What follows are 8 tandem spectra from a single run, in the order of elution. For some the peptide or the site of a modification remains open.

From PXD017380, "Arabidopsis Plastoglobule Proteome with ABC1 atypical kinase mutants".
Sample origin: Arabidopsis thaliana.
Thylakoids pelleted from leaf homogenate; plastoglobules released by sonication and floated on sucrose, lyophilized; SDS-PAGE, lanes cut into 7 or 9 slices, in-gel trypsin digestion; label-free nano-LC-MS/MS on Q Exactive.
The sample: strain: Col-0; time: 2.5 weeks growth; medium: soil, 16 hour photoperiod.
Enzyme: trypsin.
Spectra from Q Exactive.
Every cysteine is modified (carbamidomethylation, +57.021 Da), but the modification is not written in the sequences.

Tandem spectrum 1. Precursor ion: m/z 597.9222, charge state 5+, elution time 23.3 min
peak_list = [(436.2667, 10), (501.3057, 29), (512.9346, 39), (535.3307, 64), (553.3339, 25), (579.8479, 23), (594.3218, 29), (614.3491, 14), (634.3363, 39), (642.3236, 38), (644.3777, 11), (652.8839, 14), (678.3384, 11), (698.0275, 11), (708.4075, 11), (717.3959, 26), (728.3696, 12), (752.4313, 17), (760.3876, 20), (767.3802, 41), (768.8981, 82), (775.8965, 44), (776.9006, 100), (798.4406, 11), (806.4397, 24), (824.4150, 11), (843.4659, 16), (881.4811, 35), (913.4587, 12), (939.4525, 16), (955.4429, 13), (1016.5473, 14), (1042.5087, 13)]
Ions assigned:
ion	m/z
y4+	501.3057
y7+	798.4406
y8+	913.4587
y9+	1042.5087
y11++	642.3236
y13++	728.3696
y14++	776.9006
b5+	553.3339
b12++	652.8839
b13++	717.3959
b5-H2O+	535.3307
b11-H2O++	579.8479
b12-NH3++	644.3777
b13-H2O++	708.4075
b16-NH3++	843.4659
prec-H2O^5	594.3218
Best candidate: EVKPVPTKPVTQEPTAP(+15.99)KEDEAPPKEK
Conf.: 0.25
Not ruled out: EVKPVPTKPVTQEP(+15.99)TAPKEDEAPPKEK (0.05); none of these (0.70)
These differ only in where the modification sits.

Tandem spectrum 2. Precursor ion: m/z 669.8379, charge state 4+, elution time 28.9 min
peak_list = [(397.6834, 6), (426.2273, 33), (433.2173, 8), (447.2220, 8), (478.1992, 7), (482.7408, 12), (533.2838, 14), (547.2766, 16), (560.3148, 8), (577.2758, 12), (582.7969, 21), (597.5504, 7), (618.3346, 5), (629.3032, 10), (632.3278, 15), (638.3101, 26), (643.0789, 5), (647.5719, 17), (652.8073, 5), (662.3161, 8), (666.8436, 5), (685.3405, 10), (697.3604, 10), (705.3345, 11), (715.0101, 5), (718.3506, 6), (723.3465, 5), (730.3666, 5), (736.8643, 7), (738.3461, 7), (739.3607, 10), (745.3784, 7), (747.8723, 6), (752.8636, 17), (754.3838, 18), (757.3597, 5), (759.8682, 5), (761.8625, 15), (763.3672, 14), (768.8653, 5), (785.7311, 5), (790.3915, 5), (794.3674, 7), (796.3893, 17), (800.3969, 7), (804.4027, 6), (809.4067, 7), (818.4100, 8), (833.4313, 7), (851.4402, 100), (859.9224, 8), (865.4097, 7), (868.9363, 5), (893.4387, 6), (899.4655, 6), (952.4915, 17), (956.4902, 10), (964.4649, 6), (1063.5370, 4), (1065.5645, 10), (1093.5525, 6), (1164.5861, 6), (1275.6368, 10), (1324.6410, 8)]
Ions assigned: -
Best candidate: not identified

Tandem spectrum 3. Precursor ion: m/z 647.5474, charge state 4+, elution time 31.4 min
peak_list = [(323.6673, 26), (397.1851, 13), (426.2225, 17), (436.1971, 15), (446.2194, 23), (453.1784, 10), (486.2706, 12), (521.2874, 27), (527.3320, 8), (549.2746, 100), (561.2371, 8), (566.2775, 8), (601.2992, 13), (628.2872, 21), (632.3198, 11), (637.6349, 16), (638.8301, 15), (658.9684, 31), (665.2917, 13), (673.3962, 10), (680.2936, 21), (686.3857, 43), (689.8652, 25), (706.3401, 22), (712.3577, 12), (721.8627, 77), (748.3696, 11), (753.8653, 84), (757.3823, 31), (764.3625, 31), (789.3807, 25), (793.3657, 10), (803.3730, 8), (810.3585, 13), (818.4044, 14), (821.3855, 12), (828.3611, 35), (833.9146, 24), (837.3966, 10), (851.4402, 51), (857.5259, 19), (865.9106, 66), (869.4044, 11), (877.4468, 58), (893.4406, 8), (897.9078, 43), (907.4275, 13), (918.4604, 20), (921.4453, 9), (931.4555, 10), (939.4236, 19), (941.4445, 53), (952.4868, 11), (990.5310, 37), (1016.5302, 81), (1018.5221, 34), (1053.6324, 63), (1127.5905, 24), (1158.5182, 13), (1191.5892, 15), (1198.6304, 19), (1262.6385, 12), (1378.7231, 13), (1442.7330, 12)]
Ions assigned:
ion	m/z
y12++	753.8653
y13++	789.3807
y14++	869.4044
y15++	897.9078
y17+++	680.2936
b5+	436.1971
b6+	549.2746
b7++	323.6673
b8+	793.3657
b8++	397.1851
y7-H2O+	939.4236
a6+	521.2874
Best candidate: SGHPGLPM(+15.99)GCAPMAHILYDEVM(+31.99)R
Conf.: 0.25
Not ruled out: SGHPGLPM(+15.99)GCAPM(+31.99)AHILYDEVMR (0.10); none of these (0.65)
These differ only in where the modification sits.

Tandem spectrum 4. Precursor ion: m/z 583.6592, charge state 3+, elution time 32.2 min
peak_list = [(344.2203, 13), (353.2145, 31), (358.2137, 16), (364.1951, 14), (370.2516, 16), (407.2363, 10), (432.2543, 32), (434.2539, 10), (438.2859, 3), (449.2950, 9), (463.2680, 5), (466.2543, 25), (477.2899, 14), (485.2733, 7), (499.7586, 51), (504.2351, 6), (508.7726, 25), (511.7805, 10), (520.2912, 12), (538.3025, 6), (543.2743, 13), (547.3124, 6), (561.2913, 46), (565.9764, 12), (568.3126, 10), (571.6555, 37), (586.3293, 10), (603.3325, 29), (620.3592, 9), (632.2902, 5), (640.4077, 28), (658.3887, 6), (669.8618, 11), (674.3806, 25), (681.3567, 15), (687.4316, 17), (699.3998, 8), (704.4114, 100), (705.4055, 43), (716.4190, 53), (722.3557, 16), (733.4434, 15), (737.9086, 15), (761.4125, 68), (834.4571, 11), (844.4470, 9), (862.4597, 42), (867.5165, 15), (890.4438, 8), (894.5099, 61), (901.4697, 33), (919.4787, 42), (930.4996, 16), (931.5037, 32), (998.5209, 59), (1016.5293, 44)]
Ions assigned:
ion	m/z
y4+	432.2543
y5+	561.2913
y6+	674.3806
y7+	761.4125
y8+	862.4597
y9+	919.4787
y10+	1016.5293
y10++	508.7726
b3+	370.2516
b5+	620.3592
b6+	733.4434
b10++	538.3025
y8-H2O+	844.4470
y9-H2O+	901.4697
y10-H2O+	998.5209
y13-H2O++	681.3567
y14-H2O++	737.9086
b4-H2O+	449.2950
b5-NH3+	603.3325
b6-NH3+	716.4190
b7-NH3++	407.2363
b11-NH3++	586.3293
int LPH(+15.99)L	477.2899
Best candidate: QKLPH(+15.99)LPGTSIEGVEK
Conf.: 0.50
Not ruled out: QKLP(+15.99)HLPGTSIEGVEK (0.25); none of these (0.25)
These differ only in where the modification sits.

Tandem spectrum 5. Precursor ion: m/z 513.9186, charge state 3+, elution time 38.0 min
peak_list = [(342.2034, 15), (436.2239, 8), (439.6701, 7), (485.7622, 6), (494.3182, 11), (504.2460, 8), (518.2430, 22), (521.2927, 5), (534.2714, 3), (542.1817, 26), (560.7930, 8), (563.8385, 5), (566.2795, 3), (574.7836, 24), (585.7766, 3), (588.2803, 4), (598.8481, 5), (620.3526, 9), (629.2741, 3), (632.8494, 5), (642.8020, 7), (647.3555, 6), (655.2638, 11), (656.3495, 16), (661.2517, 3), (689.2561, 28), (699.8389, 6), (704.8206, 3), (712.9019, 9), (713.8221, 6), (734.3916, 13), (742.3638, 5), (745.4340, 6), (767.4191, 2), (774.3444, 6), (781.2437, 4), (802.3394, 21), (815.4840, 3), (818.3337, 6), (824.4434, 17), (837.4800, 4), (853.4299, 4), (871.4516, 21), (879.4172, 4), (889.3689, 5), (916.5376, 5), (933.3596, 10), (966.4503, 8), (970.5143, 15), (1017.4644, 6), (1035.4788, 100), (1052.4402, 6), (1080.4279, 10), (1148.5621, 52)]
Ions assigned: -
Best candidate: no reliable match

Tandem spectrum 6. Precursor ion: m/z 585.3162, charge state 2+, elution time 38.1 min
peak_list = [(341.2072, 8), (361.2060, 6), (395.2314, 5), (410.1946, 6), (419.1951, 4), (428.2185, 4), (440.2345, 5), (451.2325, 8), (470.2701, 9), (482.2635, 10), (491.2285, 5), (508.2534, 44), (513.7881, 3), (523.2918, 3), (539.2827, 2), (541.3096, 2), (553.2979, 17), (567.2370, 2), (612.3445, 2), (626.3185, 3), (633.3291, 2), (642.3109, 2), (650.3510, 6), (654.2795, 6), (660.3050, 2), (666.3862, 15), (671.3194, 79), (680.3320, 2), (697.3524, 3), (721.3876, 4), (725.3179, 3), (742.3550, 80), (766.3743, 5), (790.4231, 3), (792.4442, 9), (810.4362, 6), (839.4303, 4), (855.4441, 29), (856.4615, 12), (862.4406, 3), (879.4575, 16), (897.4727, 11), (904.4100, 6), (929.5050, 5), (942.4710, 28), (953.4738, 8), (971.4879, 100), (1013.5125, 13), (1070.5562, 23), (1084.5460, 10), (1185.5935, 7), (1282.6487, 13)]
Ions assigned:
ion	m/z
y3+	395.2314
y4+	482.2635
y5+	553.2979
y6+	666.3862
y7+	856.4615
y8+	971.4879
y9+	1070.5562
y7-NH3+	839.4303
y8-H2O+	953.4738
int DW(+3.99)L	419.1951
Best candidate: VVDW(+3.99)LASTFK
Conf.: 0.90

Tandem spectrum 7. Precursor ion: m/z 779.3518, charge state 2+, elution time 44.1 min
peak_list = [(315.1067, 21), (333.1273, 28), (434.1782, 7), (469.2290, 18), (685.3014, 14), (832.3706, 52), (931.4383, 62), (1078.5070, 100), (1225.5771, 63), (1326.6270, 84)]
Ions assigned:
ion	m/z
y3+	469.2290
y5+	685.3014
y6+	832.3706
y7+	931.4383
y8+	1078.5070
y9+	1225.5771
y10+	1326.6270
b3+	333.1273
Best candidate: CATFFVFTDYMR
Conf.: 0.99

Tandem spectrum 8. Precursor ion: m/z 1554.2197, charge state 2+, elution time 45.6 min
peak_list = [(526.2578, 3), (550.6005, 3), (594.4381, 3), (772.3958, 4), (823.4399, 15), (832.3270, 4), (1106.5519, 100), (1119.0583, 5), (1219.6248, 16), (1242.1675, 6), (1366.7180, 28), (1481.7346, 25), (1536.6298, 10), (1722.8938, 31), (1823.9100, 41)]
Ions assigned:
ion	m/z
y7+	823.4399
y10+	1106.5519
y11+	1219.6248
y12+	1366.7180
y13+	1481.7346
y16+	1722.8938
y17+	1823.9100
b14-H2O+	1536.6298
Best candidate: SEATYSGYTCYTGIADFIPADIESVGYR picked at isotope +1
Conf.: 0.90